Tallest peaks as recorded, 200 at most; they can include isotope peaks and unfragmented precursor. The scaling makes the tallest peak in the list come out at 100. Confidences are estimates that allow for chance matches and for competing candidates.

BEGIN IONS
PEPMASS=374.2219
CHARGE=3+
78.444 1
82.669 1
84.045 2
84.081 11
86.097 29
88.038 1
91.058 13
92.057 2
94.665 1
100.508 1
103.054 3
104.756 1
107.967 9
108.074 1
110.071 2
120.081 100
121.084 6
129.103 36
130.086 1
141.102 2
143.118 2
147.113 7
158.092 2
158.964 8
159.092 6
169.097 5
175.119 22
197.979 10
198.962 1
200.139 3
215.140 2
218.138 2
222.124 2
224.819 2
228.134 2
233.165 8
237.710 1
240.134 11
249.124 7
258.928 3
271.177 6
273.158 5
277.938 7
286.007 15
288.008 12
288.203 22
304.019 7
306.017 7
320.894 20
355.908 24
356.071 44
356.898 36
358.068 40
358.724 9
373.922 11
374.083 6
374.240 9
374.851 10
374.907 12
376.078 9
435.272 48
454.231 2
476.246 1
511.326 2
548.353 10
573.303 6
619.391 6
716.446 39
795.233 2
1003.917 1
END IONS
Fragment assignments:
y1 175.12
y2 288.20
y3 435.27
y3^2+ 218.14
y4 548.35
y5 619.39
y6 716.45
y6^2+ 358.72
b5 573.30
y1-17 158.09
y2-17 271.18
a2 249.12
internal PA-28 141.10
internal PA 169.10
imm(E-18) 84.05
imm(K-17) 84.08
imm(L/I) 86.10
imm(F) 120.08
imm(F) iso1 121.08
Potential peptides:
1) FEKPALFIR: 0.99
Modifications: none
Monoisotopic mass: 1119.6441 Da
Precursor mass error: -0.2 ppm
Matched intensity: 44%
Backbone bonds with an ion: 6 of 8
Order not shown by the fragments: F1-K3

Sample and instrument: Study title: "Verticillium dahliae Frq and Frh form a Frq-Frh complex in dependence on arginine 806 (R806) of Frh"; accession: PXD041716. Material from Verticillium dahliae JR2 was analysed. Digested with trypsin. Instrument | Q Exactive HF. Where isotope peaks gave a fragment's charge, it was converted to its singly charged m/z.